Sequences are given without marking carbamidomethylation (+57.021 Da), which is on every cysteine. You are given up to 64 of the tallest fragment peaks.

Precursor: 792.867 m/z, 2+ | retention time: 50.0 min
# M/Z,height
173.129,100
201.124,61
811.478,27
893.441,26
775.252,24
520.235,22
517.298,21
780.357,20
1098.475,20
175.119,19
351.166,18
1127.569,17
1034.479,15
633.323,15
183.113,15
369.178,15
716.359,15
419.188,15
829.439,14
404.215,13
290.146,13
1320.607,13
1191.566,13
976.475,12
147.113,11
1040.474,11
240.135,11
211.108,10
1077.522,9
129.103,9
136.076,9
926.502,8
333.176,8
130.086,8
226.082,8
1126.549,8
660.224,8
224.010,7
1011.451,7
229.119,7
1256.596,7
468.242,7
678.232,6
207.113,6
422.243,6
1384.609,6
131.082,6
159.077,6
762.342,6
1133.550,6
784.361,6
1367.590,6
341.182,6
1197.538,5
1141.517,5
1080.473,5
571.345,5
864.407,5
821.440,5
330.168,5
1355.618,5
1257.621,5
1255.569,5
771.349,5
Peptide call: TVENTM[Oxidation]LM[Oxidation]LTEDR
Est. probability: 0.99
Molecular formula: C63H109N17O26S2 | Theoretical neutral mass: 1583.7171 Da | Bond coverage: 11 of 12 | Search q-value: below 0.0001 | Source protein: Magnesium protoporphyrin IX methyltransferase, chloroplastic (CHLM, Q9SW18) | Residues: 129-141 | Stretches of unproven order: T1-V2
Assigned peaks:
175.119,y1
290.146,y2
419.188,y3
520.235,y4
633.323,y5
780.357,y6
893.441,y7
1040.474,y8
1141.517,y9
1255.569,y10
1384.609,y11
201.124,b2
330.168,b3
716.359,y6-CH4SO
762.342,y6-H2O
829.439,y7-CH4SO
976.475,y8-CH4SO
1077.522,y9-CH4SO
1191.566,y10-CH4SO
1320.607,y11-CH4SO
1367.590,y11-NH3
183.113,b2-H2O
173.129,a2
784.361,parent-NH3++
211.108,int VE-H2O
229.119,int VE

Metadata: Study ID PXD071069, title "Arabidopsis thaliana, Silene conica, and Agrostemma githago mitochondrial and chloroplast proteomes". Proteolysis: trypsin. Mass spectrometer Q Exactive HF, fragmentation HCD.